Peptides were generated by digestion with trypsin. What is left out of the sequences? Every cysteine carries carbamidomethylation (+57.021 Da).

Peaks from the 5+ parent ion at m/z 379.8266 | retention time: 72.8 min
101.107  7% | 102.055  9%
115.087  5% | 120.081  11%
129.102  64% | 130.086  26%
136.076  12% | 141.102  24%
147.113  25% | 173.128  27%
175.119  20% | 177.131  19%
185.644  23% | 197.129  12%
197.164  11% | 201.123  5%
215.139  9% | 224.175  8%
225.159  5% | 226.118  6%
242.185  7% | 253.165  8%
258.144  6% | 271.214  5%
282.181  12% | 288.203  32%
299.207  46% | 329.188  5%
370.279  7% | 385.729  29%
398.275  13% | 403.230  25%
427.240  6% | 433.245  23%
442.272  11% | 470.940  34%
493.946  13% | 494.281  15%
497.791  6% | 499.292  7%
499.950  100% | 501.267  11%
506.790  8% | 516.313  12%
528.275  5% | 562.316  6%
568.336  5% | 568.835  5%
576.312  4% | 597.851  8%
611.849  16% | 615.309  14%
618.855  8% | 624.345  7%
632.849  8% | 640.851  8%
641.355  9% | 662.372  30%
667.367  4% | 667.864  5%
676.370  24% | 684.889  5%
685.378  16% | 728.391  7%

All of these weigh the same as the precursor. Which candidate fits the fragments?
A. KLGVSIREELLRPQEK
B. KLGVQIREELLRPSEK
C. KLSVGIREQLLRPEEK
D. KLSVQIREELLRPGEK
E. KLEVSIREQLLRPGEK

A (KLGVSIREELLRPQEK).

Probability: 99%
Explained peaks: {"147.113": "y1", "501.267": "y4", "329.188": "y5++", "385.729": "y6++", "433.245": "y10+++", "470.940": "y11+++", "499.950": "y12+++", "242.185": "b2", "299.207": "b3", "398.275": "b4", "442.272": "b8++", "506.790": "b9++", "129.102": "y1-H2O", "130.086": "y1-NH3", "258.144": "y2-H2O", "640.851": "y10-NH3++", "224.175": "b2-H2O", "225.159": "b2-NH3", "282.181": "b3-NH3", "141.102": "b3-H2O++", "497.791": "b9-H2O++", "101.107": "a1", "271.214": "a3", "370.279": "a4", "173.128": "internal SI-CO", "201.123": "internal SI", "226.118": "internal PQ", "528.275": "internal IREE", "102.055": "immonium E", "641.355": "y10-NH3++ M+1"}